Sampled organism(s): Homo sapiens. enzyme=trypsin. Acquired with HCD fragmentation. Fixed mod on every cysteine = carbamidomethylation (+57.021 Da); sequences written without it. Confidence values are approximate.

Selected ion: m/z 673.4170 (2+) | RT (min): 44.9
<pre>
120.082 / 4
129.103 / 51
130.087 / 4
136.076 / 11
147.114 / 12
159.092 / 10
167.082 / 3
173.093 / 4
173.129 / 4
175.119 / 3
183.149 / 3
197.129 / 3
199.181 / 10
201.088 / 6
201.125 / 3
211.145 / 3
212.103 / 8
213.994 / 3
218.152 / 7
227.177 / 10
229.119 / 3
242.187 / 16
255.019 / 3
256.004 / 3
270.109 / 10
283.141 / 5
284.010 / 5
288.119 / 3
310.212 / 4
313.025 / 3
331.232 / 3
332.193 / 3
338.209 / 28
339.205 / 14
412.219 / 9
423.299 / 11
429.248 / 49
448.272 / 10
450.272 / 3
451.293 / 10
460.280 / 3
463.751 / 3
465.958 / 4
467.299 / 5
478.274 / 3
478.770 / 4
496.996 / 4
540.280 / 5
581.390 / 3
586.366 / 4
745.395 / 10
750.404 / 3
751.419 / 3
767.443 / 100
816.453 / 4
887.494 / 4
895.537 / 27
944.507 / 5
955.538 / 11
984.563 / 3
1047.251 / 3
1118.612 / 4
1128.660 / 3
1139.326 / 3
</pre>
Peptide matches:
1) [Gln->pyro-Glu]-QLIIKPLQPNAK [confident]
Modified residues: cyclisation to pyroglutamate on the N-terminus
Calculated monoisotopic mass: 1344.8129 Da
Mass error: +4.8 ppm
Share of listed intensity explained: 71%
Taxon: Homo sapiens
Measured neutral mass: 1344.819 Da
Order taken from the database: Q1-I3, P6-Q8
Fragment matches: 147.114 [y1], 218.152 [y2], 332.193 [y3], 429.248 [y4], 767.443 [y7], 895.537 [y8], 448.272 [y8^2+], 338.209 [b3], 451.293 [b4], 129.103 [y1-H2O], 130.087 [y1-NH3], 201.125 [y2-NH3], 412.219 [y4-NH3], 540.280 [y5-NH3], 197.129 [a2], 310.212 [a3], 423.299 [a4], 183.149 [int. PL-CO], 199.181 [int. LI-CO], 211.145 [int. PL], 212.103 [int. PN], 227.177 [int. LI], 242.187 [int. IK], 283.141 [int. PNA], 339.205 [int. PLQ], 467.299 [int. KPLQ]